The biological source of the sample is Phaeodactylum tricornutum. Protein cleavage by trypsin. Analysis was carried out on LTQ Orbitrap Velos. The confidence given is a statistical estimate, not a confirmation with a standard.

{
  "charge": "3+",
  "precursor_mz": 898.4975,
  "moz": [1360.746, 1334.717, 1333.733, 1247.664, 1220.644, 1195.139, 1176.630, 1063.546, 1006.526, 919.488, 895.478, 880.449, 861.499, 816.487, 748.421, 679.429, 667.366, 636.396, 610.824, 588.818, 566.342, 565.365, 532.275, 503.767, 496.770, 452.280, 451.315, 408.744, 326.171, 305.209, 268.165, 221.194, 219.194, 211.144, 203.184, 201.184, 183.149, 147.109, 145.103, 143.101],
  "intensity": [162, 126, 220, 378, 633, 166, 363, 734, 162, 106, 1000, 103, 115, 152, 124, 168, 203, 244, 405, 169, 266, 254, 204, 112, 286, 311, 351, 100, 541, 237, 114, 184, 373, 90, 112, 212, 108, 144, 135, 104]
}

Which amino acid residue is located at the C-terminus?
K (lysine).

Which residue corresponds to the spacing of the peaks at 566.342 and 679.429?
The gap is 113.087, which matches leucine or isoleucine (L/I), residue mass 113.084.

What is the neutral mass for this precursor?
Taking the proton mass 1.00728 off the m/z and then multiplying by 3 gives 2692.471 Da.

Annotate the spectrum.
451.315 y1 | 566.342 y2 | 679.429 y3 | 816.487 y4 | 408.744 y4 2+ | 919.488 y5 | 1006.526 y6 | 503.767 y6 2+ | 1063.546 y7 | 532.275 y7 2+ | 1176.630 y8 | 588.818 y8 2+ | 1247.664 y9 | 1360.746 y10 | 452.280 b1 | 565.365 b2 | 636.396 b3 | 895.478 b6 | 1220.644 b9 | 1333.733 b10 | 183.149 PI-CO internal | 211.144 PI internal | 326.171 DPI internal | 305.209 tag ion

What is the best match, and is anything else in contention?
[iTRAQ8plex]-FLAGSDPIDILAIGSCHIDK[iTRAQ8plex] - 99%

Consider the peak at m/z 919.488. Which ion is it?
The signal at m/z 919.488 corresponds to y5, namely the last 5 residues (CHIDK), charge 1+.

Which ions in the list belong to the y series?
y1, y2, y3, y4, y5, y6, y7, y8, y9 and y10.